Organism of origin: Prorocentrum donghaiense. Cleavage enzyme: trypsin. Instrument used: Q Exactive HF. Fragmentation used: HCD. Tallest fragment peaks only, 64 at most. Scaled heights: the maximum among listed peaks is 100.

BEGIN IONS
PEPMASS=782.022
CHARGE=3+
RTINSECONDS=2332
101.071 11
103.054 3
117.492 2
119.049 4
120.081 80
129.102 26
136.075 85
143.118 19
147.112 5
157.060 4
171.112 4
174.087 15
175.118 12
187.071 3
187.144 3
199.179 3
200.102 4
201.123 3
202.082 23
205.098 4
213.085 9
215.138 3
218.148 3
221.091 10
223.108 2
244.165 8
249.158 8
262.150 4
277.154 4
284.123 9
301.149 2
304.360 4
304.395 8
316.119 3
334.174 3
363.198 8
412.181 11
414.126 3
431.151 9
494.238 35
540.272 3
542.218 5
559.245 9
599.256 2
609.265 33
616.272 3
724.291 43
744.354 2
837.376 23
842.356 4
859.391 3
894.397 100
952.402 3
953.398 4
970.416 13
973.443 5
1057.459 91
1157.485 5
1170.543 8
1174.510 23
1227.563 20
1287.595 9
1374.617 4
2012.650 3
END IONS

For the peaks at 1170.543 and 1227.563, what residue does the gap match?
They sit 57.020 apart, and that matches glycine (G) (residue mass 57.021).

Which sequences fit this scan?
1) NSNDKPDAQFGIYGIDDM[Oxidation]ATR	99%

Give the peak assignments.
894.397 y8; 1057.459 y9; 136.075 imm(Y); 120.081 imm(F); 724.291 y6; 494.238 y4; 609.265 y5; 202.082 b2; 837.376 y7; 1174.510 b11; 1227.563 y11; 143.118 GI-CO internal; 174.087 a2; 970.416 b9; 175.118 y1; 412.181 PDAQ internal; 101.071 imm(Q); 221.091 YG internal; 431.151 b4; 1287.595 b12; 559.245 b5; 213.085 PD internal; 284.123 PDA internal; 1170.543 y10; 249.158 IY-CO internal; 542.218 b5-NH3; 1157.485 b11-NH3; 205.098 FG internal; 200.102 AQ internal; 953.398 b9-NH3; 277.154 IY internal; 171.112 GI internal; 842.356 b8; 859.391 b16-H2O²⁺; 187.071 DA internal; 414.126 b4-NH3; 952.402 b9-H2O; 616.272 PDAQFG internal; 334.174 GIY internal